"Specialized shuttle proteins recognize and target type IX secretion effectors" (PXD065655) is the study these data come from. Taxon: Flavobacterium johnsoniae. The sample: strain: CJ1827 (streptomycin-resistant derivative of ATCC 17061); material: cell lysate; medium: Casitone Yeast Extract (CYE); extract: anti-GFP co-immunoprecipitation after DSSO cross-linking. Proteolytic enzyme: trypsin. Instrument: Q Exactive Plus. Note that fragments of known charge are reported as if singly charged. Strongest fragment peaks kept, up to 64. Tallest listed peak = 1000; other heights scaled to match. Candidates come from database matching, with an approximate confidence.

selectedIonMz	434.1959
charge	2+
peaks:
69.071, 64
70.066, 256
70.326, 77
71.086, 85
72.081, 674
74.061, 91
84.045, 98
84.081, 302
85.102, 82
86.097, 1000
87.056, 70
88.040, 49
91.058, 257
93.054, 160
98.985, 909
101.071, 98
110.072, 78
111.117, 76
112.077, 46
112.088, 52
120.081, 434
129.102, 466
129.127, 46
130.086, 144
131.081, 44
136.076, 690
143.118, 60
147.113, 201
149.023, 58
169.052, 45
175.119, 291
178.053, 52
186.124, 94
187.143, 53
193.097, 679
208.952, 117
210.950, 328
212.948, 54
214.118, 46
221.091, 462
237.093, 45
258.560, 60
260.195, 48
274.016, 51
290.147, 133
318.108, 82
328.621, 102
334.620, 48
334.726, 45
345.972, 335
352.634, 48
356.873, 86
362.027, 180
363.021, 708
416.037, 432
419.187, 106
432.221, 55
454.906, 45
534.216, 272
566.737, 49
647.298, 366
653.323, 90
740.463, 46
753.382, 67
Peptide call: GYLDEDR
Reliability: 0.98
Other possibilities: n/a
Modifications: none | Elemental formula: C36H54N10O15 | Monoisotopic mass: 866.3770 Da | Share of listed intensity explained: 34% | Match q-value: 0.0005 | Source protein: Outer membrane receptor for ferrienterochelin and colicins (SAMN05444388_102341, A0A1M5J1B1) | Residues: 298-304 | Protein's organism: Flavobacterium johnsoniae | Order taken from the database: G1-Y2
Identified fragments:
84.045 immonium E-H2O
86.097 immonium L/I
88.040 immonium D
112.088 immonium R-NH3
136.076 immonium Y
175.119 y1
193.097 a2
221.091 b2
290.147 y2
419.187 y3
534.216 y4
647.298 y5